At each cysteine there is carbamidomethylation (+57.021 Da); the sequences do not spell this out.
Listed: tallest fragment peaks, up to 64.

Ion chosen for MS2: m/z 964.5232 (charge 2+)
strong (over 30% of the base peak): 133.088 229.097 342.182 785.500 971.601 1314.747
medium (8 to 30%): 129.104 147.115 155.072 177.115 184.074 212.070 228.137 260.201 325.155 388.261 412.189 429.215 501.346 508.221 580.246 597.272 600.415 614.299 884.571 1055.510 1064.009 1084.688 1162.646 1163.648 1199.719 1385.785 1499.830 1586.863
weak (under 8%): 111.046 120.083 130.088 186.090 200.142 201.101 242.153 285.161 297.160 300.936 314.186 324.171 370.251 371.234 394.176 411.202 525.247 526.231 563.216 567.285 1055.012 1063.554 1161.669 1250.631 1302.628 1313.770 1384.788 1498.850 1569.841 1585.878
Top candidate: NNLSNAN[+0.9840]DLSVGQVLQLK [0.99]
PTMs: deamidation on N7; Molecular formula: C81H138N24O30; Explained intensity: 75%; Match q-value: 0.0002; Neutral mass: 1927.032 Da
Peak labels:
y1 +K 147.12
y2 +L 260.20
y3 +Q 388.26
y4 +L 501.35
y5 +V 600.42
y7 +GQ 785.50
y8 +V 884.57
y9 +S 971.60
y10 +L 1084.69
y11 +D 1199.72
y12 +N[+0.9840] 1314.75
y13 +A 1385.79
y14 +N 1499.83
y15 +S 1586.86
b2 +NN 229.10
b3 +L 342.18
b4 +S 429.22
b6 +NA 614.30
y1-H2O 129.10
y1-NH3 130.09
y3-H2O 370.25
y3-NH3 371.23
y15-NH3 1569.84
b2-NH3 212.07
b3-H2O 324.17
b3-NH3 325.16
b4-H2O 411.20
b4-NH3 412.19
b5-H2O 525.25
b5-NH3 526.23
b6-NH3 597.27
a2 201.10
a3 314.19
internal NA 186.09
internal NL-CO 200.14
internal NL 228.14
internal LQ 242.15
internal VGQ 285.16

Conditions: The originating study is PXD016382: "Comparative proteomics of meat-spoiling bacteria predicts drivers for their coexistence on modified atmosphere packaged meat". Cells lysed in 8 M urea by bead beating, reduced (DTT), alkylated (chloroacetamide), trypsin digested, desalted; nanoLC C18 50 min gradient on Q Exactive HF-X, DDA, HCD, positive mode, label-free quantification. Experimental condition: material: bacterial cells; medium: meat simulation medium; time: exponential growth phase. Proteins were digested with trypsin. MS/MS on Q Exactive HF-X, fragmentation by HCD.